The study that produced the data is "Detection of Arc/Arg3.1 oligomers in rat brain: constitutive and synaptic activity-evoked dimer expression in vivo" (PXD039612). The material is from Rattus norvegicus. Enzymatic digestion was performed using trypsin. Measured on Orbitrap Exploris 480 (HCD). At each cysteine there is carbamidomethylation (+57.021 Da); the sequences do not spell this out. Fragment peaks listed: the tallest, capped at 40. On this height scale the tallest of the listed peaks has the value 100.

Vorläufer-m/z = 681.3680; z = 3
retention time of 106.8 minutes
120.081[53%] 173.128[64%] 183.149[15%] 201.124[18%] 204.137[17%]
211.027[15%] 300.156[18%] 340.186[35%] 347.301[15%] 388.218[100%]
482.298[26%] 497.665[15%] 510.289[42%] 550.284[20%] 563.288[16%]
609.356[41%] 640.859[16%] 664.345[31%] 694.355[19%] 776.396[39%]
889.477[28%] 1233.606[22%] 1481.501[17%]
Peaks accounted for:
* 204.137 = y2
* 388.218 = y4
* 776.396 = y7
* 889.477 = y8
* 1233.606 = y11
* 201.124 = b2
* 173.128 = a2
* 300.156 = int LEG
* 340.186 = int PLE
* 510.289 = int PLEGL
* 609.356 = int PLEGLV
Candidate peptides:
#1 SIPLEGLVQSELM[Oxidation]QLPSGK (confidence 90%)
Formula: C89H152N22O30S
Calculated mass: 2041.0765 Da
Precursor mass error: +2.8 ppm
Intensity explained: 62%
Bonds covered: 6 of 18
Observed mass: 2041.082 Da
Order not fixed by the main ion series: S1-I2, P3-V8, Q9-E11, M13-L15, P16-S17, G18-K19